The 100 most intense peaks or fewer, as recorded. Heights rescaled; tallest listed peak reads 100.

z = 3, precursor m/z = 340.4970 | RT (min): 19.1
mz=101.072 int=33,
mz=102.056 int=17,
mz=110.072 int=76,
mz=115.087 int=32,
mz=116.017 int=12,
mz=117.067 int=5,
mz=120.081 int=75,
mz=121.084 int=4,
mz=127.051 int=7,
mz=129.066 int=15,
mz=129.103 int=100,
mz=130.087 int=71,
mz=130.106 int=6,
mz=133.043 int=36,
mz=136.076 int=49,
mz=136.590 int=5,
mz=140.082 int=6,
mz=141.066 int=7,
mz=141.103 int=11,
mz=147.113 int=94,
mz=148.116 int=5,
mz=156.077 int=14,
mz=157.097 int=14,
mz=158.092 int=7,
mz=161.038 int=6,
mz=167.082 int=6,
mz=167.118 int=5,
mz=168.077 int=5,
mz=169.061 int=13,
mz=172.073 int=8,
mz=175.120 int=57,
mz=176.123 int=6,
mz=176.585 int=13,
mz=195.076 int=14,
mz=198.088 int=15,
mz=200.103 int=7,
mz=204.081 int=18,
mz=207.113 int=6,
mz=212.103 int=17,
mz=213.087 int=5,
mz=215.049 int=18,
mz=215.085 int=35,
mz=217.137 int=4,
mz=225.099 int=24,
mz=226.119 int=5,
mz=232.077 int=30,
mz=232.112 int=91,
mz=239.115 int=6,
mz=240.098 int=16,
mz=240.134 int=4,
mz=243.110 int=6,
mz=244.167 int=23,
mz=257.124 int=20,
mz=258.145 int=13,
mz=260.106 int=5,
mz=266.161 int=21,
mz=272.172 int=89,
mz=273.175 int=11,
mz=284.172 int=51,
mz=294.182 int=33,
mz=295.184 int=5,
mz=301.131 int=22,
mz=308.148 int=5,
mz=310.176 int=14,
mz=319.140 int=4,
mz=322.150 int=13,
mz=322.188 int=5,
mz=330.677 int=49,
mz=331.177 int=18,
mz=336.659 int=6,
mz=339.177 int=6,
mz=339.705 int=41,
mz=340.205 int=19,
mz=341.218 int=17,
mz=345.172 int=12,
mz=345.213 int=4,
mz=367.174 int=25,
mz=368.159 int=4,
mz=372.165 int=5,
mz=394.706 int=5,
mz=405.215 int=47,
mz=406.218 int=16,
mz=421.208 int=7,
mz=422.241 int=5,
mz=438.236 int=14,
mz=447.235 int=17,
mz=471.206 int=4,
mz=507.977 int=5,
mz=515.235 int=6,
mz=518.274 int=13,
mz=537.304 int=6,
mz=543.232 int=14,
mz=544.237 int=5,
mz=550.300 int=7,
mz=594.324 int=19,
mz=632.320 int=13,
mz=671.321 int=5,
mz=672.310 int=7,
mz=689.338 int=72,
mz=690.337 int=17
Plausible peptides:
1) AC(cam)VGNAYHK | 0.99
Calculated mass: 1018.4654 Da | Bond coverage: 7 of 8 | Source protein: Nuclear pore complex protein Nup50 (NUP50, Q9UKX7) | Location: 150-158 | Organism: Homo sapiens | Precursor neutral mass: 1018.469 Da | Order not shown by the fragments: A1-C2
Peak assignments:
- 147.113: y1
- 284.172: y2
- 447.235: y3
- 518.274: y4
- 632.320: y5
- 689.338: y6
- 345.172: y6++
- 394.706: y7++
- 232.077: b2
- 129.103: y1-H2O
- 130.087: y1-NH3
- 266.161: y2-H2O
- 308.148: y5-NH3++
- 672.310: y6-NH3
- 336.659: y6-NH3++
- 204.081: a2
- 243.110: int(GNA)
- 372.165: int(AYH)
- 110.072: imm(H)
- 133.043: imm(C(cam))
- 136.076: imm(Y)
- 130.106: y1-H2O iso1
- 148.116: y1 iso1
- 690.337: y6 iso1

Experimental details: Organism of origin: Homo sapiens. The digesting enzyme was trypsin. Precursors were fragmented using HCD.